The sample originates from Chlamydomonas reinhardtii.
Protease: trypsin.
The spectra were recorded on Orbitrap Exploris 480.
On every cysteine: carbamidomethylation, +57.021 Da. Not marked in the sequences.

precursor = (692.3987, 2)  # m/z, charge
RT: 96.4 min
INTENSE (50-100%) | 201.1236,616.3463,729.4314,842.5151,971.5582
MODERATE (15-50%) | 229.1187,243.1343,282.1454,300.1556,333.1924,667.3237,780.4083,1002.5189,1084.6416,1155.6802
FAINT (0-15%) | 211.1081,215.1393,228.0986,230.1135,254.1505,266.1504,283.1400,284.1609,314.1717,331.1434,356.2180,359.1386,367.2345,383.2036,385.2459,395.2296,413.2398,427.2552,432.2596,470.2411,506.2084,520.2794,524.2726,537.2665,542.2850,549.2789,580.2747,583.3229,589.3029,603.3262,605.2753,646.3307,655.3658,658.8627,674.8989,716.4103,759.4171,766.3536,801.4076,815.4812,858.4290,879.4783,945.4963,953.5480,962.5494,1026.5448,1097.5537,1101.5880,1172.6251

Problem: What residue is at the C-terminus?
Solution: Residue: lysine (K).

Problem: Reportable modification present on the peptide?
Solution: Modifications to report: none.

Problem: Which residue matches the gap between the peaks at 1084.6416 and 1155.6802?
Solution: The spacing of 71.0386 matches alanine (A), whose residue mass is 71.0371.

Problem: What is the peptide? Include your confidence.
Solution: EVALEILPSVWK 99%

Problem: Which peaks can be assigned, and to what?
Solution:
a2: 201.1236
b2-18: 211.1081
int(LE-28): 215.1393
b2: 229.1187
int(LE): 243.1343
int(PSV-18): 266.1504
b3-18: 282.1454
int(PSV): 284.1609
b3: 300.1556
int(ALE): 314.1717
y2: 333.1924
int(LEI): 356.2180
a4: 385.2459
b4-18: 395.2296
b4: 413.2398
int(ALEI): 427.2552
y3: 432.2596
int(PSVW): 470.2411
b5-18: 524.2726
b5: 542.2850
y5: 616.3463
b6: 655.3658
y6: 729.4314
y7: 842.5151
y8-18: 953.5480
y8: 971.5582
y9: 1084.6416
y10: 1155.6802
Looks chimeric with: TGAMNSGDGIAVGWLGHASFK (3+, m/z 692.67): b3 230.1135, y6 646.3307, y7 759.4171, y8 945.4963, y9 1002.5189, y10 1101.5880, y11 1172.6251